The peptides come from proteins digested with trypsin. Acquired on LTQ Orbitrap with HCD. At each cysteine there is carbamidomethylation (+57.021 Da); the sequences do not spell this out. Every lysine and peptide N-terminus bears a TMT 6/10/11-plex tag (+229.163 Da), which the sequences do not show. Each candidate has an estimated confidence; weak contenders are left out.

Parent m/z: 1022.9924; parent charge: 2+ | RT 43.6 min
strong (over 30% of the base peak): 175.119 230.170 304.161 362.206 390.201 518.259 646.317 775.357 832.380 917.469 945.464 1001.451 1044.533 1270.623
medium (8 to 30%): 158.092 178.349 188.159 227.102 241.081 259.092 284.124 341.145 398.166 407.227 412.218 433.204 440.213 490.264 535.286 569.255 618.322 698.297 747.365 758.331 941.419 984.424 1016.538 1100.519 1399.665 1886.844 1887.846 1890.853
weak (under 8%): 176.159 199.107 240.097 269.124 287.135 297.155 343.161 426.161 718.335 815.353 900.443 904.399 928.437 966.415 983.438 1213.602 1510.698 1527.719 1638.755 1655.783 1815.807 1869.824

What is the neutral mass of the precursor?
The value is 2043.970 Da, the product of (m/z − 1.00728) and 2.

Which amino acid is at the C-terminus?
Arginine [R].

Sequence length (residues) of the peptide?
16 residues.

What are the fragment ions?
175.119 is y1+ +R, 304.161 is y2+ +E, 433.204 is y3+ +E, 718.335 is y6+ +GVE, 904.399 is y8+ +EG, 1001.451 is y9+ +P, 1100.519 is y10+ +V, 1213.602 is y11+ +L, 1399.665 is y13+ +EG, 1527.719 is y14+ +Q, 1655.783 is y15+ +Q, 390.201 is b1+ +C, 518.259 is b2+ +Q, 646.317 is b3+ +Q, 775.357 is b4+ +E, 832.380 is b5+ +G, 945.464 is b6+ +L, 1044.533 is b7+ +V, 1270.623 is b9+ +PE, 158.092 is y1-NH3+, 287.135 is y2-NH3+, 983.438 is y9-H2O+, 984.424 is y9-NH3+, 1510.698 is y14-NH3+, 1638.755 is y15-NH3+, 758.331 is b4-NH3+, 815.353 is b5-NH3+, 928.437 is b6-NH3+, 362.206 is a1+, 490.264 is a2+, 618.322 is a3+, 747.365 is a4+, 917.469 is a6+, 1016.538 is a7+, 199.107 is int PE-CO, 227.102 is int PE, 241.081 is int EE-H2O, 259.092 is int EE, 284.124 is int PEG, 341.145 is int PEGG, 343.161 is int EGGV, 440.213 is int PEGGV, 569.255 is int PEGGVE, 230.170 is tag ion

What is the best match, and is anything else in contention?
{"CQQEGLVPEGGVEEER": "99%"}

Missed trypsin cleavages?
It has none.

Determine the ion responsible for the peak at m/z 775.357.
m/z 775.357: b4+, the first 4 residues (CQQE), charge 1+.

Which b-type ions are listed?
b1, b2, b3, b4, b5, b6, b7 and b9.

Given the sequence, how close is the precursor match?
Theoretical m/z 1022.9940; mass error -1.6 ppm.